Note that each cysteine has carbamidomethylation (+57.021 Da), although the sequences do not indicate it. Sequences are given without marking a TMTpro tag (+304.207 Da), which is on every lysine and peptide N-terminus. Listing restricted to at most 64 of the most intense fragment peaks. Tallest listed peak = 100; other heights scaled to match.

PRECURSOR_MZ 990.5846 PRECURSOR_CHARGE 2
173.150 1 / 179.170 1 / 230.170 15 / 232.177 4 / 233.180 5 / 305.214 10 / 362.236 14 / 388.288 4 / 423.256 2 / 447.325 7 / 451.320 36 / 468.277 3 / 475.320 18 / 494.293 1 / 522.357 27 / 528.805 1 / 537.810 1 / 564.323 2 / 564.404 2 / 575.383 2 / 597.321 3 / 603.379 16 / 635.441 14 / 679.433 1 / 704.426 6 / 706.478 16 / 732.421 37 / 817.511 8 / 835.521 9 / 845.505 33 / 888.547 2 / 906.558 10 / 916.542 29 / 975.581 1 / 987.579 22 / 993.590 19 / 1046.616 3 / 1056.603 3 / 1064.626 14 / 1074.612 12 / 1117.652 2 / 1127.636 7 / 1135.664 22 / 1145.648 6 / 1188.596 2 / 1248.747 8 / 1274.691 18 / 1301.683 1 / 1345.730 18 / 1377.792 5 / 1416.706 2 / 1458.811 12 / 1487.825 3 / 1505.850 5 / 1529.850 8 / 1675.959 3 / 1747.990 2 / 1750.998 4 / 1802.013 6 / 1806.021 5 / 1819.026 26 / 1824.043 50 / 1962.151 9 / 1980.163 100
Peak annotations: 305.214 whole tag, 362.236 b1, 447.325 a2, 451.320 y1, 475.320 b2, 522.357 y2, 575.383 a3, 603.379 b3, 635.441 y3, 704.426 a4, 706.478 y4, 732.421 b4, 817.511 y5-H2O, 835.521 y5, 845.505 b5, 888.547 y6-H2O, 906.558 y6, 916.542 b6, 975.581 y7-H2O, 987.579 b7, 993.590 y7, 1046.616 y8-H2O, 1056.603 b8-H2O, 1064.626 y8, 1074.612 b8, 1117.652 y9-H2O, 1127.636 b9-H2O, 1135.664 y9, 1145.648 b9, 1248.747 y10, 1274.691 b10, 1345.730 b11, 1377.792 y11, 1458.811 b12, 1487.825 y12-H2O, 1505.850 y12, 1529.850 b13, 1980.163 precursor
Best hit: GIQEIAASAEALAK - very high
Monoisotopic mass: 1979.1548 Da
Precursor mass error: -0.1 ppm
Backbone bonds with an ion: 13 of 13
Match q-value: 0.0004
Precursor neutral mass: 1979.155 Da
Order taken from the database: none

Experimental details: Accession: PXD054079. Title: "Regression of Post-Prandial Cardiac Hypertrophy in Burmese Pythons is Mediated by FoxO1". The sample is from Python bivittatus. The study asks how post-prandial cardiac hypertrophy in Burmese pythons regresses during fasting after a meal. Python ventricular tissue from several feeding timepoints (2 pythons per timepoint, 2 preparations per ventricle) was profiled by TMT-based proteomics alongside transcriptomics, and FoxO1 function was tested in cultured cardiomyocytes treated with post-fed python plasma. Sample conditions: material: heart ventricle tissue; mixed: pooled feeding timepoints (TMT multiplex). The proteins were cleaved with trypsin. These spectra were measured on Q Exactive HF-X. Fragment peaks have been charge-reduced to 1+ wherever their charge could be determined.